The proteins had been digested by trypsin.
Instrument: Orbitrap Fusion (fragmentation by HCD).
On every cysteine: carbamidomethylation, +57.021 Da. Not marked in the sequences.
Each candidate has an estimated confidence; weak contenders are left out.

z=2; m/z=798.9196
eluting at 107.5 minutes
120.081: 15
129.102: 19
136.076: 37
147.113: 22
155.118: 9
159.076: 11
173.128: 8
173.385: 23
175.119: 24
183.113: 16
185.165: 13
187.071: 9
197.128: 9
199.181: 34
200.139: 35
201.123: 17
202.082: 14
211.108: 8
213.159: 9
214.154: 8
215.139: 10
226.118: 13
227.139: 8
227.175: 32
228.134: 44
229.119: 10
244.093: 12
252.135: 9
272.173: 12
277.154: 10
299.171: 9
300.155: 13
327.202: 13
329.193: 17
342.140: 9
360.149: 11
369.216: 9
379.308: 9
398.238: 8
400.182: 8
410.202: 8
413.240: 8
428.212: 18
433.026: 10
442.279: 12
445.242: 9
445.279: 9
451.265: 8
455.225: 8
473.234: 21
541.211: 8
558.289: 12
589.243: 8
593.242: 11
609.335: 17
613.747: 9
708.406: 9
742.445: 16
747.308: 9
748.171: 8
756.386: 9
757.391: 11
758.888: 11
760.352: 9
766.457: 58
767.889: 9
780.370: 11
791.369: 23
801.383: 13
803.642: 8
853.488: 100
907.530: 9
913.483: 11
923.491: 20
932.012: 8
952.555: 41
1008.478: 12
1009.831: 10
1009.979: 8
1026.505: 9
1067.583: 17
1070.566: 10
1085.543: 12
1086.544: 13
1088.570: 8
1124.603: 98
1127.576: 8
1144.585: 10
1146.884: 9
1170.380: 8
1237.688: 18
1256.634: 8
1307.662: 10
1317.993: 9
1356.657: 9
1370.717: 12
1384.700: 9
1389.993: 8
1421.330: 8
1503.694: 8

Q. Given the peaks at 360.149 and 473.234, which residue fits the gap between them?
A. The two peaks differ by 113.085; this matches leucine or isoleucine (L/I), residue mass 113.084.

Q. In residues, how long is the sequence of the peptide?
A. The peptide has 16 residues.

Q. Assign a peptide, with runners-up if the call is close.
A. ASSNLGDVSPNILGPR
Probability: 99%
Also possible: none found

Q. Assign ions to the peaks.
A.
159.076: b2
175.119: y1
272.173: y2
329.193: y3
342.140: b4-H2O
360.149: b4
398.238: internal NILG
400.182: internal NLGD
442.279: y4
445.242: a5
455.225: b5-H2O
473.234: b5
766.457: y7
853.488: y8
952.555: y9
1067.583: y10
1124.603: y11
1237.688: y12
1307.662: b14-H2O

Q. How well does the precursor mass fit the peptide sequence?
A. The m/z should be 798.9206 in theory, so the error is -1.3 ppm.